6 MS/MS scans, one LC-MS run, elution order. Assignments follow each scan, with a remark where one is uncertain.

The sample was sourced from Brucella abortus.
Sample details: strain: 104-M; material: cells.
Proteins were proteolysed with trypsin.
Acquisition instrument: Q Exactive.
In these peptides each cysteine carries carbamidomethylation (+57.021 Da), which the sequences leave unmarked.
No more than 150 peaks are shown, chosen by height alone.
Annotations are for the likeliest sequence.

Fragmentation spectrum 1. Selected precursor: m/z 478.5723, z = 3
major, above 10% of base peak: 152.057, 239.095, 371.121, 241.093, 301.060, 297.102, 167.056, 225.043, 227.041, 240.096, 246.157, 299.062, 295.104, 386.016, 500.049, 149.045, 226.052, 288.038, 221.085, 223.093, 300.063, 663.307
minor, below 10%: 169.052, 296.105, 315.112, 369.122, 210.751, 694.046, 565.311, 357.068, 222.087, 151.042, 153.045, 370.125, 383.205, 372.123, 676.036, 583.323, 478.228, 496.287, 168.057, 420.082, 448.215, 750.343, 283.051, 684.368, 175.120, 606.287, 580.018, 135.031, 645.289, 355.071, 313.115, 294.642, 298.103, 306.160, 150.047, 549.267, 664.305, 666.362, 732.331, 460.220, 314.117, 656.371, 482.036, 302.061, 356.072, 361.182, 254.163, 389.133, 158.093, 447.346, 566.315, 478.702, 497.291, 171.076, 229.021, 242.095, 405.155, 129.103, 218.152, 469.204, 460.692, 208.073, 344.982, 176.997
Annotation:
175.120: y1 +R
246.157: y2 +A
361.182: y3 +D
448.215: y4 +S
549.267: y5 +T
606.287: y6 +G
663.307: y7 +G
750.343: y8 +S
254.163: b2 +RP
383.205: b3 +E
496.287: b4 +L
583.323: b5 +S
684.368: b6 +T
158.093: y1-NH3
294.642: y6-H2O++
645.289: y7-H2O
732.331: y8-H2O
565.311: b5-H2O
666.362: b6-H2O
656.371: a6
497.291: b4 isotope
566.315: b5-H2O isotope
664.305: y7 isotope
Peptide: RPELSTSGGTSDAR
Confidence: highly likely

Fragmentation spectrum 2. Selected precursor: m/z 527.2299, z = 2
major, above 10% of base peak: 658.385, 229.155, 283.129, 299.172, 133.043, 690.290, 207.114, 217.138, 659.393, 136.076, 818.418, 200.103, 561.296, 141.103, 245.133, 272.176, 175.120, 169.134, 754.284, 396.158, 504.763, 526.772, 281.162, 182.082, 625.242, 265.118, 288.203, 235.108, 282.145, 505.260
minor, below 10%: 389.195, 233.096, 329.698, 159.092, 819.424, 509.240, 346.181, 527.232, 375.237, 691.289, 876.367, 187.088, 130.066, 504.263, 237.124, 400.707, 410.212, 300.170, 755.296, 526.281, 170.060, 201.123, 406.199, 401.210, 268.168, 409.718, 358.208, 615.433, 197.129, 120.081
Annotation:
175.120: y1 +R
625.242: y5
754.284: y6 +E
300.170: b2 +LW
389.195: y3-CH4SO
690.290: y6-CH4SO
876.367: y7-CH4SO
272.176: a2
527.232: prec++
159.092: immonium W
691.289: y6-CH4SO isotope
Peptide: LWEGDM[Oxidation]MR
Confidence: about even
Could also be: LWEGDMM[Oxidation]R [about even]

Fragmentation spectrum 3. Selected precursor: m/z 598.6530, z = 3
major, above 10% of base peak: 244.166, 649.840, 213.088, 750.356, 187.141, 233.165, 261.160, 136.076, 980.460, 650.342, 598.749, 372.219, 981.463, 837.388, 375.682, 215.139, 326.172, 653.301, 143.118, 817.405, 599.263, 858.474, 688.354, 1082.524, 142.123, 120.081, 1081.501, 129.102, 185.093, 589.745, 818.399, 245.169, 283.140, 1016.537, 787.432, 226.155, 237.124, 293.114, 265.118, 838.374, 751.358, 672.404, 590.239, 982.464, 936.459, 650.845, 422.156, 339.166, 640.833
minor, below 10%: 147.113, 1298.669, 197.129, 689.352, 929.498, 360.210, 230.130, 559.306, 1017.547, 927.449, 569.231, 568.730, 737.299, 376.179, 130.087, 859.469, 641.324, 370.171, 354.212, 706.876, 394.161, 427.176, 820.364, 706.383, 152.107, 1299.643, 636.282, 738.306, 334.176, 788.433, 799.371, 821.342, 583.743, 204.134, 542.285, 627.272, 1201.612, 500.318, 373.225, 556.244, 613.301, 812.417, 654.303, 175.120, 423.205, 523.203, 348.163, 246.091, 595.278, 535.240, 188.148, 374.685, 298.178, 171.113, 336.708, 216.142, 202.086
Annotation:
147.113: y1 +K
204.134: y2 +G
372.219: y4 +PA
500.318: y5 +K
672.404: y7 +AT
336.708: y7++
787.432: y8 +D
858.474: y9 +A
929.498: y10 +A
1016.537: y11 +S
1201.612: y13 +GQ
1298.669: y14 +P
649.840: y14++
706.383: y15++ +I
812.417: y17++ +PD
171.113: b2 +GL
129.102: y1-H2O
130.087: y1-NH3
354.212: y4-H2O
640.833: y14-H2O++
641.324: y14-NH3++
143.118: a2
283.140: internal PGQ
326.172: internal LPD
370.171: internal PGQS
373.225: y4 isotope
650.342: y14++ isotope
650.845: y14++ 2nd isotope
788.433: y8 isotope
1017.547: y11 isotope
Peptide: GLPDIPGQSAADATKPAGK
Confidence: almost certain
Further peaks fit a co-eluting peptide: ITYEELSDPK, 2+, precursor 597.80. Ions: b2 215.139, y2 244.166, y5 559.306, y6 688.354, y8 980.460, y9 1081.501

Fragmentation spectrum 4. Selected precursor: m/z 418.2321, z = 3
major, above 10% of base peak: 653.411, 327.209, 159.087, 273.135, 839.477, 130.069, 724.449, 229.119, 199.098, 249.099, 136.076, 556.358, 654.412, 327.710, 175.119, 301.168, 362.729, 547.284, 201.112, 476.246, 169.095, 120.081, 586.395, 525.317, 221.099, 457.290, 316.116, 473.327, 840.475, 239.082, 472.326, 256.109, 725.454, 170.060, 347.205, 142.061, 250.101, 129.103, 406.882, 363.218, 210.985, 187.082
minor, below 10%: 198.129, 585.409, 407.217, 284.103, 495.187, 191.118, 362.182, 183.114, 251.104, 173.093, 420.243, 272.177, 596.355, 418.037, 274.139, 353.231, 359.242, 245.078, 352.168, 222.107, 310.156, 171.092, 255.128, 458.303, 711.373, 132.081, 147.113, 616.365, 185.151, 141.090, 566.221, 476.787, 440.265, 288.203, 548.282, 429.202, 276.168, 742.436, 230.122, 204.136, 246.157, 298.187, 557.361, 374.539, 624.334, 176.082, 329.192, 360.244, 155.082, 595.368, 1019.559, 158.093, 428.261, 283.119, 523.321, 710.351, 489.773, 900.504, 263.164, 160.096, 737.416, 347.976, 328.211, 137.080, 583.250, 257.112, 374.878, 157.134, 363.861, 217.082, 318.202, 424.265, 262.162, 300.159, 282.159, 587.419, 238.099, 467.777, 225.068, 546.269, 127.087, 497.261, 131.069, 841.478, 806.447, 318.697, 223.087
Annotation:
147.113: y1 +K
204.136: y2 +G
457.290: y4 +RP
556.358: y5 +V
653.411: y6 +P
327.209: y6++
724.449: y7 +A
362.729: y7++
839.477: y8 +D
420.243: y8++
476.787: y9++ +I
129.103: y1-H2O
440.265: y4-NH3
318.697: y6-NH3++
467.777: y9-H2O++
283.119: b2-H2O
284.103: b2-NH3
583.250: b5-NH3
273.135: a2
300.159: internal IDA
353.231: internal PVR
424.265: internal APVR
274.139: a2 isotope
327.710: y6++ isotope
328.211: y6++ 2nd isotope
557.361: y5 isotope
654.412: y6 isotope
725.454: y7 isotope
840.475: y8 isotope
841.478: y8 2nd isotope
Peptide: NWIDAPVRPGK
Confidence: almost certain

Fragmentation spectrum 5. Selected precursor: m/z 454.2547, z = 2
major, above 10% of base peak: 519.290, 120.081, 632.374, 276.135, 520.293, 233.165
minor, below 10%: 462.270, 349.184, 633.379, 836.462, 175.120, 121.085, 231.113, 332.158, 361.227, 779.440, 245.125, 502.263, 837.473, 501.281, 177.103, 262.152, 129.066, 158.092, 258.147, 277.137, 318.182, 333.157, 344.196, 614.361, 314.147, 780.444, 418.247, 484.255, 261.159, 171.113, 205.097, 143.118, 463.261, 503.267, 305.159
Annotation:
175.120: y1 +R
262.152: y2 +S
349.184: y3 +S
462.270: y4 +L
519.290: y5 +G
632.374: y6 +I
779.440: y7 +F
836.462: y8 +G
129.066: b2 +AG
276.135: b3 +F
158.092: y1-NH3
245.125: y2-NH3
332.158: y3-NH3
501.281: y5-H2O
502.263: y5-NH3
614.361: y6-H2O
143.118: internal IG-CO
171.113: internal IG
177.103: internal GF-CO
205.097: internal GF
233.165: internal FI-CO
258.147: internal GLS
261.159: internal FI
318.182: internal GFI
120.081: immonium F
121.085: immonium F isotope
277.137: b3 isotope
503.267: y5-NH3 isotope
520.293: y5 isotope
633.379: y6 isotope
780.444: y7 isotope
Peptide: AGFIGLSSR
Confidence: almost certain

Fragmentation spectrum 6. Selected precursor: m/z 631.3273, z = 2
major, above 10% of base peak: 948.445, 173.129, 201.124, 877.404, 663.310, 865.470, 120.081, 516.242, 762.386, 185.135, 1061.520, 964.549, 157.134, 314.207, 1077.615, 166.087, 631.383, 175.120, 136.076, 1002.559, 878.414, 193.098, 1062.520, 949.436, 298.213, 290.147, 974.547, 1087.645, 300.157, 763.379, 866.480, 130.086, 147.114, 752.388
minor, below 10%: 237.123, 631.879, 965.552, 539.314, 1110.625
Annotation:
175.120: y1 +R
290.147: y2 +D
516.242: y4 +PE
663.310: y5 +F
762.386: y6 +V
877.404: y7 +D
948.445: y8 +A
1061.520: y9 +L
201.124: b2 +SL
314.207: b3 +L
173.129: a2
298.213: internal LLA
300.157: internal LAD
120.081: immonium F
878.414: y7 isotope
1062.520: y9 isotope
Peptide: SLLADVFPEDR
Confidence: almost certain